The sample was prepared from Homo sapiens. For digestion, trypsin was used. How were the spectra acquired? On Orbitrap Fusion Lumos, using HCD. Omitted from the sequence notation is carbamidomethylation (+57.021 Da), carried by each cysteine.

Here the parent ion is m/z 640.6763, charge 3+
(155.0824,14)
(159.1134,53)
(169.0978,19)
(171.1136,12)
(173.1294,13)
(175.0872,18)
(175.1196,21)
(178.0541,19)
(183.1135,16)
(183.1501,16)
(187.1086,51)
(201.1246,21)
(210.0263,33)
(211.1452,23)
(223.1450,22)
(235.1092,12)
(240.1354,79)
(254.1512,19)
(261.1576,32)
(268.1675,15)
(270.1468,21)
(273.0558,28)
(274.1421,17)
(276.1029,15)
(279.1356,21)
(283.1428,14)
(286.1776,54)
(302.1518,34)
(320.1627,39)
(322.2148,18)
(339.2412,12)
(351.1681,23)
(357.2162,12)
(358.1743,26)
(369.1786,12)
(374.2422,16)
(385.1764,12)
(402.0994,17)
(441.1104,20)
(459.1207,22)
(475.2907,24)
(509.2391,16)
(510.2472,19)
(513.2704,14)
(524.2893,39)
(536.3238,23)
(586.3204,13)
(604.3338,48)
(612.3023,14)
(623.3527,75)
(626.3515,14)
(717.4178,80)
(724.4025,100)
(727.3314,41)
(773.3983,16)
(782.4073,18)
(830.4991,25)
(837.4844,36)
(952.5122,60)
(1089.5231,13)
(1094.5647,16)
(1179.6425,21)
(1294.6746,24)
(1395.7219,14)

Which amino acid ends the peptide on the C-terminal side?
Arginine, i.e. R.

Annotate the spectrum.
y1 at 175.1196 | y4 at 536.3238 | y5 at 623.3527 | y6 at 724.4025 | y7 at 837.4844 | y8 at 952.5122 | y11 at 1179.6425 | y12 at 1294.6746 | y13 at 1395.7219 | y15++ at 782.4073 | b2 at 187.1086 | b3 at 286.1776 | b4 at 357.2162 | b7 at 626.3515 | y9-H2O++ at 524.2893 | y15-H2O++ at 773.3983 | b2-H2O at 169.0978 | b3-H2O at 268.1675 | a2 at 159.1134 | internal-APA at 240.1354 | internal-PAT at 270.1468 | internal-PATD at 385.1764

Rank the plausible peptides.
SVVAPATDGGLN(deam)LTSTFLR 99%

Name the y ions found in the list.
y1, y4, y5, y6, y7, y8, y11, y12, y13 and y15.

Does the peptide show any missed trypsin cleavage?
Missed sites: 0.

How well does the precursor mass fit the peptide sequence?
The error is +3.7 ppm relative to the theoretical m/z of 640.6739.

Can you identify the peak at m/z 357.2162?
That peak, m/z 357.2162, is b4: the first 4 residues (SVVA), charge 1+.